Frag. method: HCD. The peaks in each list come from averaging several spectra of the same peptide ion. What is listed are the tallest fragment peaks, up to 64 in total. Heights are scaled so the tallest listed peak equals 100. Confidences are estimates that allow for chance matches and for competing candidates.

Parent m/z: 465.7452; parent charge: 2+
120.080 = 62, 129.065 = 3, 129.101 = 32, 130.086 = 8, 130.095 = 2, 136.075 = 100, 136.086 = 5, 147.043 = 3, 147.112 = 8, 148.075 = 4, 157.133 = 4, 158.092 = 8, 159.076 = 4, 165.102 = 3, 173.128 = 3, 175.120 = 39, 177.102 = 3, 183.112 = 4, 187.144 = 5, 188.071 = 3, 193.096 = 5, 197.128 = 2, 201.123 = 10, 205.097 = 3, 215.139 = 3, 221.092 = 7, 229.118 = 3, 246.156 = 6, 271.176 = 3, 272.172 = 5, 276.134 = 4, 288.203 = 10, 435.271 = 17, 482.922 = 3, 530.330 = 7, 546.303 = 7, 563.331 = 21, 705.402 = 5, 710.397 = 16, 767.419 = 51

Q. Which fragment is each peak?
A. 175.12 is y1; 288.20 is y2; 435.27 is y3; 563.33 is y4; 710.40 is y5; 767.42 is y6; 221.09 is b2; 158.09 is y1-17; 271.18 is y2-17; 546.30 is y4-17; 193.10 is a2; 177.10 is GF-28 internal; 205.10 is GF internal; 276.13 is FQ internal; 120.08 is F immonium; 136.08 is Y immonium

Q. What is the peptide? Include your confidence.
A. YGFQFLR, firm

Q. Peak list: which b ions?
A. b2.

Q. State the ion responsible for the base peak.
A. m/z 136.075, ion Y immonium, the immonium ion of tyrosine.

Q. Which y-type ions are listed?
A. y1, y2, y3, y4, y5 and y6.